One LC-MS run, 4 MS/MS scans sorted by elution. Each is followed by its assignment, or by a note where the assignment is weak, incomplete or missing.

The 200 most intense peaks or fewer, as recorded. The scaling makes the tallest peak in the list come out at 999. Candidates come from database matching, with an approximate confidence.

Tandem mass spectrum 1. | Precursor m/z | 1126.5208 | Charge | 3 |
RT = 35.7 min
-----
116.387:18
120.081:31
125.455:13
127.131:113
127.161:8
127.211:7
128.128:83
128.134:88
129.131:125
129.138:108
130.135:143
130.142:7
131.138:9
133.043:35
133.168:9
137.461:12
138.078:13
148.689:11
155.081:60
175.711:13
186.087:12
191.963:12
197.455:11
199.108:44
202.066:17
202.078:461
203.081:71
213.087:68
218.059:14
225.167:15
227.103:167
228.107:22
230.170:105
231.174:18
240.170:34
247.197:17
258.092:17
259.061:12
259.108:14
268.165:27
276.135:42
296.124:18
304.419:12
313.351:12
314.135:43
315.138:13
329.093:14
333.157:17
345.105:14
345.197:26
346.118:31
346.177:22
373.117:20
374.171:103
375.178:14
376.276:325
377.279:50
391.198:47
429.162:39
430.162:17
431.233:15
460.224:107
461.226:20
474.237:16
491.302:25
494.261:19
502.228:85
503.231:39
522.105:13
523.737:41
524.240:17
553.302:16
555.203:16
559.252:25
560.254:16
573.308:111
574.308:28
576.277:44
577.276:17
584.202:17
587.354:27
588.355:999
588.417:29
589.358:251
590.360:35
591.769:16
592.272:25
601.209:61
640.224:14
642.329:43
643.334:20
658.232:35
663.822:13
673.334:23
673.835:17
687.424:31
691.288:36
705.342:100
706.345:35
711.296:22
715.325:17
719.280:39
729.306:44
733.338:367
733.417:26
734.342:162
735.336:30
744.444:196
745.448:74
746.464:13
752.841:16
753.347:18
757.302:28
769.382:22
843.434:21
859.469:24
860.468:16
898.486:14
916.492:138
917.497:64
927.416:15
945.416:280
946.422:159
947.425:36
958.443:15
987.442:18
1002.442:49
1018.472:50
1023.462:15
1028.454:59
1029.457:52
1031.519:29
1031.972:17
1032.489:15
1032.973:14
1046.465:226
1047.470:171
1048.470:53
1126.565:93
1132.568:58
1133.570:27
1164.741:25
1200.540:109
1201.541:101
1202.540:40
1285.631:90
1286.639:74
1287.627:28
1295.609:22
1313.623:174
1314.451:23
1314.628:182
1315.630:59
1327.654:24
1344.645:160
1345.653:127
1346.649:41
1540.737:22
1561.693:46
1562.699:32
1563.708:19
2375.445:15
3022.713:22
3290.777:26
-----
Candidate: (+229.16)-DDLC(+57.02)PDTPGLPEFQGC(+57.02)PDTDGDGVPDK(+229.16) isolated at M+2 - very strong, 99%
What each peak is:
* 120.081 = immonium F
* 127.131 = tag reporter
* 128.128 = tag reporter
* 128.134 = tag reporter
* 129.131 = tag reporter
* 129.138 = tag reporter
* 130.135 = tag reporter
* 130.142 = tag reporter
* 131.138 = tag reporter
* 133.043 = immonium C(cam)
* 155.081 = int PG
* 186.087 = int QG
* 199.108 = int TP
* 213.087 = int PD
* 218.059 = int GC(+57.02)
* 227.103 = int PE
* 228.107 = int PE M+1
* 230.170 = whole tag
* 231.174 = whole tag M+1
* 258.092 = int C(+57.02)P
* 268.165 = int PGL
* 276.135 = int FQ
* 296.124 = int PDT-18
* 314.135 = int PDT
* 315.138 = int PDT M+1
* 333.157 = int FQG
* 345.105 = int DGDG
* 345.197 = b1
* 346.118 = int QGC(+57.02)
* 373.117 = int C(+57.02)PD
* 374.171 = int PEF
* 375.178 = int PEF M+1
* 376.276 = y1
* 377.279 = y1 M+1
* 429.162 = int PDTD
* 430.162 = int PDTD M+1
* 460.224 = b2
* 461.226 = b2 M+1
* 491.302 = y2
* 494.261 = int PGLPE
* 502.228 = int PEFQ
* 503.231 = int PEFQ M+1
* 559.252 = int PEFQG
* 560.254 = int PEFQG M+1
* 573.308 = b3
* 574.308 = b3 M+1
* 588.355 = y3
* 589.358 = y3 M+1
* 590.360 = y3 M+2
* 601.209 = int PDTDGD
* 663.822 = y11-18(2+)
* 687.424 = y4
* 705.342 = a4
* 706.345 = a4 M+1
* 715.325 = b4-18
* 719.280 = int PEFQGC(+57.02)
* 733.338 = b4
* 734.342 = b4 M+1
* 744.444 = y5
* 745.448 = y5 M+1
* 752.841 = y12(2+)
* 753.347 = y12(2+) M+1
* 859.469 = y6
* 860.468 = y6 M+1
* 898.486 = y7-18
* 916.492 = y7
* 917.497 = y7 M+1
* 945.416 = b6
* 946.422 = b6 M+1
* 947.425 = b6 M+2
* 1018.472 = a7
* 1028.454 = b7-18
* 1029.457 = b7-18 M+1
* 1031.519 = y8
* 1031.972 = y17(2+)
* 1046.465 = b7
* 1047.470 = b7 M+1
* 1048.470 = b7 M+2
* 1132.568 = y9
* 1133.570 = y9 M+1
* 1200.540 = b9
* 1201.541 = b9 M+1
* 1202.540 = b9 M+2
* 1285.631 = a10
* 1286.639 = a10 M+1
* 1295.609 = b10-18
* 1313.623 = b10
* 1314.628 = b10 M+1
* 1315.630 = b10 M+2
* 1344.645 = y11
* 1345.653 = y11 M+1
* 1346.649 = y11 M+2
* 1561.693 = y13
* 1562.699 = y13 M+1
* 1563.708 = y13 M+2

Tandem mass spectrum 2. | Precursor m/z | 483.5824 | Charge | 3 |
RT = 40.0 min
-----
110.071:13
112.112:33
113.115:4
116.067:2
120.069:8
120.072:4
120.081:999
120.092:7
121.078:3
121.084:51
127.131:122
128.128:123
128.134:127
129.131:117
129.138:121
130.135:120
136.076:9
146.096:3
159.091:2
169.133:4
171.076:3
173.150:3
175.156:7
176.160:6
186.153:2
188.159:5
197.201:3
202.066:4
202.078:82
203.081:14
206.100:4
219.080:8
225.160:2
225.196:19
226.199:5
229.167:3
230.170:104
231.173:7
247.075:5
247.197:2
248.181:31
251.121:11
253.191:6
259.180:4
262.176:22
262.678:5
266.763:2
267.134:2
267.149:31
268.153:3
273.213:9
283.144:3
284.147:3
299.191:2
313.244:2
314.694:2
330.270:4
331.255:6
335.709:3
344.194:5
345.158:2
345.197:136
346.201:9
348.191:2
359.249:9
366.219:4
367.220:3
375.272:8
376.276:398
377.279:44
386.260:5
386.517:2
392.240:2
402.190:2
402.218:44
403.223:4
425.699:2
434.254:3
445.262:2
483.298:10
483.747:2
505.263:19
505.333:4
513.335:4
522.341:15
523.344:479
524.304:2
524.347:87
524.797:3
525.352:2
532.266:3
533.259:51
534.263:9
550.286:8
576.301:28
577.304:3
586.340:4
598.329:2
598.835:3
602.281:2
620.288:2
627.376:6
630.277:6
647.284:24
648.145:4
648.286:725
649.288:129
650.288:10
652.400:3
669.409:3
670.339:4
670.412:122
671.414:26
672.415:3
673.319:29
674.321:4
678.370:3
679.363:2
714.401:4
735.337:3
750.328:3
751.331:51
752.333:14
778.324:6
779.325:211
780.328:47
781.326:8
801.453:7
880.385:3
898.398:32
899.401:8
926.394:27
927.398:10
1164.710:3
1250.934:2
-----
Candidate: (+229.16)-N(+0.98)GMDMFFK(+229.16) - very strong, 99%
What each peak is:
* 120.081 = immonium F
* 121.084 = immonium F M+1
* 127.131 = tag reporter
* 128.128 = tag reporter
* 128.134 = tag reporter
* 129.131 = tag reporter
* 129.138 = tag reporter
* 130.135 = tag reporter
* 219.080 = int MD-28
* 230.170 = whole tag
* 231.173 = whole tag M+1
* 247.075 = int MD
* 262.176 = y2(2+)
* 262.678 = y2(2+) M+1
* 335.709 = y3(2+)
* 345.197 = b1
* 346.201 = b1 M+1
* 359.249 = y1-17
* 376.276 = y1
* 377.279 = y1 M+1
* 402.218 = b2
* 403.223 = b2 M+1
* 505.263 = a3
* 505.333 = y2-18
* 523.344 = y2
* 524.347 = y2 M+1
* 525.352 = y2 M+2
* 533.259 = b3
* 534.263 = b3 M+1
* 620.288 = a4
* 630.277 = b4-18
* 648.286 = b4
* 649.288 = b4 M+1
* 650.288 = b4 M+2
* 652.400 = y3-18
* 670.412 = y3
* 671.414 = y3 M+1
* 672.415 = y3 M+2
* 751.331 = a5
* 752.333 = a5 M+1
* 779.325 = b5
* 780.328 = b5 M+1
* 781.326 = b5 M+2
* 801.453 = y4
* 898.398 = a6
* 899.401 = a6 M+1
* 926.394 = b6
* 927.398 = b6 M+1

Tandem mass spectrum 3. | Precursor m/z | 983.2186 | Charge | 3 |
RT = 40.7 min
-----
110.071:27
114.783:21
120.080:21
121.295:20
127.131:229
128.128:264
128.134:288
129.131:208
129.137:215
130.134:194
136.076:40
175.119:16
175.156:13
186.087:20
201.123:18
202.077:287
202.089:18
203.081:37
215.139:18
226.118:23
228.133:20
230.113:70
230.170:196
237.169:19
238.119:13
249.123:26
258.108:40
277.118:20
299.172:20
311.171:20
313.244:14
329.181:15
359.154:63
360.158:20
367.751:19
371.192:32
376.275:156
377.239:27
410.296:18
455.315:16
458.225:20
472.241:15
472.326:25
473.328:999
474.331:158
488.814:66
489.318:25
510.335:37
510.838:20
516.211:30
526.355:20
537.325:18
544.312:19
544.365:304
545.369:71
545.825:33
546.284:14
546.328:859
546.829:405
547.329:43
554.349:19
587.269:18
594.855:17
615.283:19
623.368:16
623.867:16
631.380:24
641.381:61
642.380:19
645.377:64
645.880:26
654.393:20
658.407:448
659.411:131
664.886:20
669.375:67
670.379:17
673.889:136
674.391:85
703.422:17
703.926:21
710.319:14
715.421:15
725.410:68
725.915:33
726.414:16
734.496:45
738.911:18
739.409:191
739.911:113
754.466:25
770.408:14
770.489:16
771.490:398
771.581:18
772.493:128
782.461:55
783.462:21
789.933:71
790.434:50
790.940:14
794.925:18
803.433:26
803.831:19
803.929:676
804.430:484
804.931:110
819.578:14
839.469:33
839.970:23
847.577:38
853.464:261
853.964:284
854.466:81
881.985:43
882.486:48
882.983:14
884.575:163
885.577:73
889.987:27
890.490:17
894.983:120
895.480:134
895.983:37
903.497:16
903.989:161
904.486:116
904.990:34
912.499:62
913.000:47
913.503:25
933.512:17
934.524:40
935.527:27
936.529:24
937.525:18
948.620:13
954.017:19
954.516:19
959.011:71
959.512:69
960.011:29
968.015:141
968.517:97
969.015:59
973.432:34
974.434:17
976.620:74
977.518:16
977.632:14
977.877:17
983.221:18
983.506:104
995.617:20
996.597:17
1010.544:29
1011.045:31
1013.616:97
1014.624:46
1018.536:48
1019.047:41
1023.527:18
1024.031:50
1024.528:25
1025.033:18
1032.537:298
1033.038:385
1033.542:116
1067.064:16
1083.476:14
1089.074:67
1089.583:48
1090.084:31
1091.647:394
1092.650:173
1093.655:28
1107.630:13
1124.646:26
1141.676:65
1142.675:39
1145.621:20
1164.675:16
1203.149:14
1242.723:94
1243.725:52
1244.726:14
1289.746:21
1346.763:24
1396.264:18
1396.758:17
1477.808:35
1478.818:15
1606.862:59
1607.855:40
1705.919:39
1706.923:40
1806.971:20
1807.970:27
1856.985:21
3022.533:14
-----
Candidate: unassigned

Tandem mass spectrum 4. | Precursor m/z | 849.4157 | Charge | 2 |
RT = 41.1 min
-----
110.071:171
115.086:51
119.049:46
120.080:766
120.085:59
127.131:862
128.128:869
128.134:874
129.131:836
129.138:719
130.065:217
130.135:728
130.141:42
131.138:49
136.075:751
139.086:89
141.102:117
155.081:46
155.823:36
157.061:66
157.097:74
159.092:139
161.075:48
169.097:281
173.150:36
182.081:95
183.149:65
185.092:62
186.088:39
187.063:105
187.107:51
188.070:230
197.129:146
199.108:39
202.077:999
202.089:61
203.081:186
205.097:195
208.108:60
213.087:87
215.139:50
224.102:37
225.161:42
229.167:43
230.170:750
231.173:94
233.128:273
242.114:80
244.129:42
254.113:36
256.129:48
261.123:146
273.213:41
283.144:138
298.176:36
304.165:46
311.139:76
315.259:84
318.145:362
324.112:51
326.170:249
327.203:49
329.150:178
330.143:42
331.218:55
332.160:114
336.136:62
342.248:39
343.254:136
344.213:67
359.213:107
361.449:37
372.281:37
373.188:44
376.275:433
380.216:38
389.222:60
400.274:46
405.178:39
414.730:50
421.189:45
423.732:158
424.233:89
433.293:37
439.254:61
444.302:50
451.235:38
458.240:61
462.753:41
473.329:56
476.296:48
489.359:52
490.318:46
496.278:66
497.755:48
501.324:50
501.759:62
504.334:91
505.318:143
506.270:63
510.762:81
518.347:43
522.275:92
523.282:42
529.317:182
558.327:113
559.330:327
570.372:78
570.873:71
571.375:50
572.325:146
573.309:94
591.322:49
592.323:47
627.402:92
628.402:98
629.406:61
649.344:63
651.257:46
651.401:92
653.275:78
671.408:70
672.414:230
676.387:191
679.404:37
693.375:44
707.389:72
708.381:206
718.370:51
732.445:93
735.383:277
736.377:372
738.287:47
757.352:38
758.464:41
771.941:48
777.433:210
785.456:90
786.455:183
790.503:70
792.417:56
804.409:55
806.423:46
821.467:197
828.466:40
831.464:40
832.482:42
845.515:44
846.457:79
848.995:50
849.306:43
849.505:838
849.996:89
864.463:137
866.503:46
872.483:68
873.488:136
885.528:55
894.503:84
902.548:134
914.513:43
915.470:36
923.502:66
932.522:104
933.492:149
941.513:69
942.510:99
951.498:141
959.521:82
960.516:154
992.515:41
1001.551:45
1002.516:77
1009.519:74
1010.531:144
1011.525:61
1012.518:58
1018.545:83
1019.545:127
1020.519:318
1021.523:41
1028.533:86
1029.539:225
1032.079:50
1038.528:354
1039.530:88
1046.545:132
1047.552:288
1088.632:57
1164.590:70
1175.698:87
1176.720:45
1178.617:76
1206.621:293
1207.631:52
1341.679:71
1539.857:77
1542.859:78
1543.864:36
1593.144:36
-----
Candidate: (+229.16)-GIEFTSSSPAYFY - very strong, 98%
What each peak is:
* 120.080 = immonium F
* 127.131 = tag reporter
* 128.128 = tag reporter
* 128.134 = tag reporter
* 129.131 = tag reporter
* 129.138 = tag reporter
* 130.135 = tag reporter
* 130.141 = tag reporter
* 131.138 = tag reporter
* 136.075 = immonium Y
* 182.081 = y1
* 230.170 = whole tag
* 231.173 = whole tag M+1
* 256.129 = int SPA
* 311.139 = y2-18
* 329.150 = y2
* 332.160 = int PAY
* 372.281 = a2
* 400.274 = b2
* 501.324 = a3
* 529.317 = b3
* 676.387 = b4
* 777.433 = b5
* 846.457 = b6-18
* 864.463 = b6
* 923.502 = a7
* 933.492 = b7-18
* 951.498 = b7
* 1010.531 = a8
* 1020.519 = b8-18
* 1021.523 = b8-18 M+1
* 1038.528 = b8
* 1039.530 = b8 M+1
* 1178.617 = a10
* 1206.621 = b10
* 1207.631 = b10 M+1

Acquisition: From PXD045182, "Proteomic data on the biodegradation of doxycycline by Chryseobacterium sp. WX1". Source species: Chryseobacterium sp. P567. The sample: strain: WX1; material: cells; time: 24 h; medium: doxycycline degradation medium. The digesting enzyme was trypsin. Setup: Orbitrap Exploris 480, HCD.